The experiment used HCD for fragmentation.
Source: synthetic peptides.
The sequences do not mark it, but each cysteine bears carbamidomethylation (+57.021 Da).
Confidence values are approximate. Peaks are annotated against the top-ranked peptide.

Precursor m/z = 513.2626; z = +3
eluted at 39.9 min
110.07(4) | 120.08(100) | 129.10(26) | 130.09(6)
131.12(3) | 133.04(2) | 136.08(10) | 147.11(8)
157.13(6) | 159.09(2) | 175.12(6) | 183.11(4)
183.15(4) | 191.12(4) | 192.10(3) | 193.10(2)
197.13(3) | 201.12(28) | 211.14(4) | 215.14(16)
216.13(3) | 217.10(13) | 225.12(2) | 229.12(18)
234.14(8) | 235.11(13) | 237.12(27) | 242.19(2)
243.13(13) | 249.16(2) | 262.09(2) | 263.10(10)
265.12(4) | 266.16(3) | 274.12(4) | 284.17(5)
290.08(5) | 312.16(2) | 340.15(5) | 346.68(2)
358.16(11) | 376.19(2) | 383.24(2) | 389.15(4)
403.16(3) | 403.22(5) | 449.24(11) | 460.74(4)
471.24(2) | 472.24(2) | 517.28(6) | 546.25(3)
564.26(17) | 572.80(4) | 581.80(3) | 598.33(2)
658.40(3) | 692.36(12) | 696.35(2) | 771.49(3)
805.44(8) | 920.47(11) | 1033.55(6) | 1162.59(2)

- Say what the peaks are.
  120.08 -> immonium F; 129.10 -> y1-H2O+; 130.09 -> y1-NH3+; 147.11 -> y1+; 201.12 -> int(DL-CO); 215.14 -> int(LE-CO); 216.13 -> y2-H2O+; 225.12 -> y4++; 229.12 -> int(DL); 234.14 -> y2+; 235.11 -> a2+; 242.19 -> int(LK); 243.13 -> int(LE); 263.10 -> b2+; 274.12 -> y5-NH3++; 340.15 -> int(DLE-H2O); 346.68 -> y6++; 358.16 -> int(DLE); 376.19 -> b3+; 403.22 -> y7++; 449.24 -> y4+; 460.74 -> y8++; 471.24 -> int(DLEL); 472.24 -> int(DLKD); 517.28 -> y9++; 546.25 -> y5-H2O+; 564.26 -> y5+; 572.80 -> y10-H2O++; 581.80 -> y10++; 692.36 -> y6+; 805.44 -> y7+; 920.47 -> y8+; 1033.55 -> y9+; 1162.59 -> y10+

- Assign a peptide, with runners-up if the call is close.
  FDLELDLKDSQSK
Assignment confidence: 99%